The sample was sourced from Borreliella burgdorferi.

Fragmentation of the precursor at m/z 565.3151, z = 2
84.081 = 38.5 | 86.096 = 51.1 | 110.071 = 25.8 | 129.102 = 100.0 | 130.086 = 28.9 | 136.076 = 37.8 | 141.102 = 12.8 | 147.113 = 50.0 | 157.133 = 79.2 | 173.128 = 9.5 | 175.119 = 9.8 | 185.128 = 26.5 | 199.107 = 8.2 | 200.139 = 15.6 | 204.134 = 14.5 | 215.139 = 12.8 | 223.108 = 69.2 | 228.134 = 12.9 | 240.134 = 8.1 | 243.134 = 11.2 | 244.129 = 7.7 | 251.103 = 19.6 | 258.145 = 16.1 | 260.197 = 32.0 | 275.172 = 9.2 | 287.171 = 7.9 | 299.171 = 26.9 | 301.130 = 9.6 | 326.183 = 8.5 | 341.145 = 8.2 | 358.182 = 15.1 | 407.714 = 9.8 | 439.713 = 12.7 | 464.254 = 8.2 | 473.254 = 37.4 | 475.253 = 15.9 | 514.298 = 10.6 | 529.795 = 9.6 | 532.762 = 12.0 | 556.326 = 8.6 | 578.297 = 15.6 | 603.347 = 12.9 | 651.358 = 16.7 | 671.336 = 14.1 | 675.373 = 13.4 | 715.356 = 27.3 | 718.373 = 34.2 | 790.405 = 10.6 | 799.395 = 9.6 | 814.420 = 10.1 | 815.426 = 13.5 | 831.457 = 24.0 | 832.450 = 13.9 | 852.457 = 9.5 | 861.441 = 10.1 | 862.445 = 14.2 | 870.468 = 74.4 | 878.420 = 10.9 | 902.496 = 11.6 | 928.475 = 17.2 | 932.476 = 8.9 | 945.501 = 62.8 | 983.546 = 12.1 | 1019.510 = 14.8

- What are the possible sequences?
    ALNLN[Deamidated]LN[Deamidated]N[Deamidated]LK	0.90

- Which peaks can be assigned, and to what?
  129.102: y1-H2O
157.133: a2
945.501: y8
86.096: immonium L/I
147.113: y1
84.081: immonium K-NH3
473.254: y8++
718.373: y6
260.197: y2
130.086: y1-NH3
299.171: b3
185.128: b2
831.457: y7
928.475: y8-NH3
832.450: y7 isotope
603.347: y5
983.546: b9
814.420: y7-NH3
407.714: y7-NH3++
529.795: y9++
556.326: precursor-H2O++

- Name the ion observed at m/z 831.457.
  Peak m/z 831.457 -> y7: the last 7 residues (LNLNNLK), charge 1+.

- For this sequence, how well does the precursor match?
  Using the theoretical m/z of 565.3086, one obtains an error of +11.5 ppm.